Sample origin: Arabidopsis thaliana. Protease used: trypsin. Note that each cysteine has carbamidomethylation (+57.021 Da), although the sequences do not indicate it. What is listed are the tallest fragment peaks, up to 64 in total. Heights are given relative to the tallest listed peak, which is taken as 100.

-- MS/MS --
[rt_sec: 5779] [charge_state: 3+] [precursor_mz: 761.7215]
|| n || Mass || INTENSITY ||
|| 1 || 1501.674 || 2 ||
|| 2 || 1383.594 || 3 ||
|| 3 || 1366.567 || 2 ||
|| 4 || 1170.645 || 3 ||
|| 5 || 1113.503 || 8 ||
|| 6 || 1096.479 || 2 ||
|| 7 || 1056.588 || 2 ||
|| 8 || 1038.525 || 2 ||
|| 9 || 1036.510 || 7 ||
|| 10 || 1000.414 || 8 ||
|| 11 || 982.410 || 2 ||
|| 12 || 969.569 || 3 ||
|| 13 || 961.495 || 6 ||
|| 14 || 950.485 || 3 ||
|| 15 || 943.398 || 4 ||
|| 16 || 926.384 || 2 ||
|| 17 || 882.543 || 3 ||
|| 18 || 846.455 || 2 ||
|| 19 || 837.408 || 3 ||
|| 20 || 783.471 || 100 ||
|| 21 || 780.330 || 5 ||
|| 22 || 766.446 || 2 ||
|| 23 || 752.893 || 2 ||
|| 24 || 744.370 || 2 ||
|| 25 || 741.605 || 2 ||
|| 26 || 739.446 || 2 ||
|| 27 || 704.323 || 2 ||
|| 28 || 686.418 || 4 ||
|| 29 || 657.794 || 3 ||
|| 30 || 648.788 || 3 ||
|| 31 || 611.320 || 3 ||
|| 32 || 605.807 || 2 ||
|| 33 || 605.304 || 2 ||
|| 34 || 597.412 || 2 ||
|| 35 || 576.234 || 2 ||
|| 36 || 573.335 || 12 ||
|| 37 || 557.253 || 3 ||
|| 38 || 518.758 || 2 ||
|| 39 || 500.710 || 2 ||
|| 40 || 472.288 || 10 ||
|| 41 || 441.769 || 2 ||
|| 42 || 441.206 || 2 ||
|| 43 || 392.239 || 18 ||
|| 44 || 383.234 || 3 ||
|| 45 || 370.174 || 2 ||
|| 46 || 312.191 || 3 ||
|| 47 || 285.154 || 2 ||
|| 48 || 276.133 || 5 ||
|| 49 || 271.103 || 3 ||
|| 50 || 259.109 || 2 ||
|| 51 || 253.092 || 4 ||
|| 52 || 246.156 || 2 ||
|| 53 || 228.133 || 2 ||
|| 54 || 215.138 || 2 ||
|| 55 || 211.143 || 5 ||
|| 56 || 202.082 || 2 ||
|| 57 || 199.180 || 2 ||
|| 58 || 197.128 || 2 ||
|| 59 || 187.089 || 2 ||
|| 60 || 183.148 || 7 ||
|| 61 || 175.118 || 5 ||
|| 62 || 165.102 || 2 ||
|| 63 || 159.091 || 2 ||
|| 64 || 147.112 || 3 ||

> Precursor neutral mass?
2282.143 Da [(m/z − 1.00728) × 3].

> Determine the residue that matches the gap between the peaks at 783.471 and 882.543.
The peaks are 99.072 apart, matching valine (V) with residue mass 99.068.

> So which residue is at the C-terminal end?
R, that is, arginine.

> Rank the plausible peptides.
#1 FQGQDGFYGINSSVPITPVTR: 99%

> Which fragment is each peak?
783.471 [y7]; 392.239 [y7 2+]; 573.335 [y5]; 472.288 [y4]; 1113.503 [b10]; 1000.414 [b9]; 183.148 [internal PI-CO]; 276.133 [b2]; 780.330 [b7]; 175.118 [y1]; 211.143 [internal PI]; 686.418 [y6]; 943.398 [b8]; 882.543 [y8]; 969.569 [y9]; 383.234 [y7-H2O 2+]; 312.191 [internal PIT]; 1170.645 [y11]; 1383.594 [b13-H2O]; 285.154 [internal GIN]; 197.128 [internal VP]; 228.133 [y4-NH3 2+]; 576.234 [b5]; 766.446 [y7-NH3]; 215.138 [internal IT]; 202.082 [internal NS]; 1096.479 [b10-NH3]; 259.109 [b2-NH3]; 441.769 [y8 2+]; 982.410 [b9-H2O]